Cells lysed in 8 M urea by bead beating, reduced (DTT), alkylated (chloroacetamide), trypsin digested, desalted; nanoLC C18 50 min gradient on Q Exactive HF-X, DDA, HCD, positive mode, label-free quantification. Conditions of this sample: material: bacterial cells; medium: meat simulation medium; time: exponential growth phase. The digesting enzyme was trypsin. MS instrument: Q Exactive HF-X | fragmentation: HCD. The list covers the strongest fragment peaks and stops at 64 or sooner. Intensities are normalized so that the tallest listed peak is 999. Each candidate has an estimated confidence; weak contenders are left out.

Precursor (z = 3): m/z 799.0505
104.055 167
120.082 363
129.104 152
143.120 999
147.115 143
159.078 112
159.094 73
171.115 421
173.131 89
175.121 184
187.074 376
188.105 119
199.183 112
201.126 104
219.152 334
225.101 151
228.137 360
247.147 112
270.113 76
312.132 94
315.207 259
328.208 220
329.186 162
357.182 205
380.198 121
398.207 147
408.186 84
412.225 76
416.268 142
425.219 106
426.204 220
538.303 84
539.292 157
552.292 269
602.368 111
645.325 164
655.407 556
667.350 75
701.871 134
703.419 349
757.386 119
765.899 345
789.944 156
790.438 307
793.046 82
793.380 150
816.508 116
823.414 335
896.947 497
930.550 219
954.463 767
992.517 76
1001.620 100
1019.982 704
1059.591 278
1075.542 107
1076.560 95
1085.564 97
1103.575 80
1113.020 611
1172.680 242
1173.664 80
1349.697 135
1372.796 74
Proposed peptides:
* GLGEMDFDQLADTTMDPINRR (99%)
Molecular formula: C99H159N29O36S2
Calculated monoisotopic mass: 2394.0944 Da
Explained intensity: 61%
Backbone bonds with an ion: 12 of 20
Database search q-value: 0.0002
Stretches of unproven order: G1-L2, A11-D12, T13-D16, P17-R20
What each peak is: 143.12: a2 | 954.46: y16^2 | 1019.98: y17^2 | 1113.02: y19^2 | 655.41: y5 | 896.95: y15^2 | 171.12: b2 | 187.07: int(GE) | 120.08: immonium F | 228.14: b3 | 765.90: y13^2 | 823.41: y14^2 | 552.29: y9^2 | 328.21: y5^2 | 357.18: b4 | 175.12: y1 | 104.06: immonium M | 645.33: y11^2 | 329.19: a4 | 793.38: precursor-NH3^3 | 701.87: y12^2 | 757.39: y13-NH3^2 | 159.08: int(GE-CO) | 1085.56: y9-H2O | 793.05: precursor-H2O^3 | 1103.58: y9